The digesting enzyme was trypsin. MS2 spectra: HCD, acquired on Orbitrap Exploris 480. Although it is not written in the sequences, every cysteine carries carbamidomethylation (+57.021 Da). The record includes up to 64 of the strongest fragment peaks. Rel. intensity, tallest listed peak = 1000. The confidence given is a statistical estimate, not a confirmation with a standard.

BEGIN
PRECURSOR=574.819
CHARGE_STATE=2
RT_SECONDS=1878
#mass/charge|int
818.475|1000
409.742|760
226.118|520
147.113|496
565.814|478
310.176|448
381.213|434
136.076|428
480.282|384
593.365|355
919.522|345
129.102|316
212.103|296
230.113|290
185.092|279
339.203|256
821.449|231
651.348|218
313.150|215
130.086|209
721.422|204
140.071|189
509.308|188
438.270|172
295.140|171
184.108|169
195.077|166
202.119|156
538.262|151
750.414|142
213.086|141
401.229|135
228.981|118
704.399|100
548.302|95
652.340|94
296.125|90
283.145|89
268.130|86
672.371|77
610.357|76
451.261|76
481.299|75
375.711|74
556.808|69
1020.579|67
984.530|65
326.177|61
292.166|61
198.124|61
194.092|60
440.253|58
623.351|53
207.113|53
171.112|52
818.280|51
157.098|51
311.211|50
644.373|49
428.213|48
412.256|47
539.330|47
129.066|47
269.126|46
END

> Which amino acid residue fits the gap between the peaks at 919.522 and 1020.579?
A gap of 101.057 fits threonine (T), residue mass 101.048.

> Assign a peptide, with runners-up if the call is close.
QTTPQIVAYK
Confidence in the match: 0.99

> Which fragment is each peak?
129.102 -> y1-H2O+, 130.086 -> y1-NH3+, 136.076 -> imm. Y, 147.113 -> y1+, 171.112 -> int. VA, 198.124 -> int. PQ-CO, 202.119 -> a2+, 212.103 -> b2-H2O+, 213.086 -> b2-NH3+, 226.118 -> int. PQ, 230.113 -> b2+, 292.166 -> y2-H2O+, 310.176 -> y2+, 313.150 -> b3-H2O+, 339.203 -> int. PQI, 381.213 -> y3+, 401.229 -> y7-NH3++, 409.742 -> y7++, 412.256 -> int. QIVA, 428.213 -> b4+, 438.270 -> int. PQIV, 440.253 -> int. TPQI, 451.261 -> y8-H2O++, 480.282 -> y4+, 509.308 -> int. PQIVA, 538.262 -> b5-H2O+, 565.814 -> prec-H2O++, 593.365 -> y5+, 651.348 -> b6-H2O+, 672.371 -> int. PQIVAY, 704.399 -> y6-NH3+, 721.422 -> y6+, 750.414 -> b7-H2O+, 818.475 -> y7+, 821.449 -> b8-H2O+, 919.522 -> y8+, 1020.579 -> y9+

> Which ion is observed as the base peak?
You are looking at y7+ at m/z 818.475, which corresponds to the last 7 residues (PQIVAYK), charge 1+.